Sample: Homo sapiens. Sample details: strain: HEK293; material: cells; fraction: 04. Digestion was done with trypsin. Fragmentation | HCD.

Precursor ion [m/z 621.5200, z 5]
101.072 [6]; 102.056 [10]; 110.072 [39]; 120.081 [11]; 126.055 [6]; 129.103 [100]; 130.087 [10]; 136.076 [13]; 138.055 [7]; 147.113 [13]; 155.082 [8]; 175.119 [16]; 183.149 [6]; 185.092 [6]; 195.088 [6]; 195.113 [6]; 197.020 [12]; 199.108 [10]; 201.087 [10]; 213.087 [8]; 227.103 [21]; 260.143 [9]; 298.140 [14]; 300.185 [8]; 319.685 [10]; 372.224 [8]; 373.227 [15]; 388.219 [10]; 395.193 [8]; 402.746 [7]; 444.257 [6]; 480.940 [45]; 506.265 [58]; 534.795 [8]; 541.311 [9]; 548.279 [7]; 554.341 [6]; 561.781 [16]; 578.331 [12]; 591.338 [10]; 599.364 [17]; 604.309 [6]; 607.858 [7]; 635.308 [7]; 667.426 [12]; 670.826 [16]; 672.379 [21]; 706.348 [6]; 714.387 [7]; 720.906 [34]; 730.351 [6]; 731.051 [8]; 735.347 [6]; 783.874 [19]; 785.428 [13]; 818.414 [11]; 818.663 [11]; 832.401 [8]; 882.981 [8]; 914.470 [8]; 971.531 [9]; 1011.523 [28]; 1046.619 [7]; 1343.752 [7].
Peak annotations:
y1 +K 147.113
y4 +PGA 372.224
y6 +AR 599.364
y6²⁺ 300.185
y7 +D 714.387
y8 +A 785.428
y9 +E 914.470
y10 +P 1011.523
y10²⁺ 506.265
y12²⁺ +EE 635.308
y13²⁺ +A 670.826
y14²⁺ +E 735.347
y15²⁺ +P 783.874
y16²⁺ +P 832.401
b2 +MK 260.143
b3 +L 373.227
b9 1046.619
b11²⁺ +PA 607.858
b12 +E 1343.752
b12²⁺ 672.379
b13²⁺ +P 720.906
b13³⁺ 480.940
y1-H2O 129.103
y1-NH3 130.087
y11-H2O²⁺ 561.781
PG internal 155.082
PP internal 195.113
PT internal 199.108
AE internal 201.087
EP internal 227.103
PAE internal 298.140
PAEP internal 395.193
imm. E 102.056
imm. H 110.072
Sequences that fit:
  MKLPLKPTHPAEPPPEAEEPEADARPGAK - probable
Elemental formula: C137H219N37O43S | Mass error: -5.5 ppm | Cleavages seen: 17 of 28 | Protein: Zinc finger CCHC domain-containing protein 2 (ZCCHC2, Q9C0B9)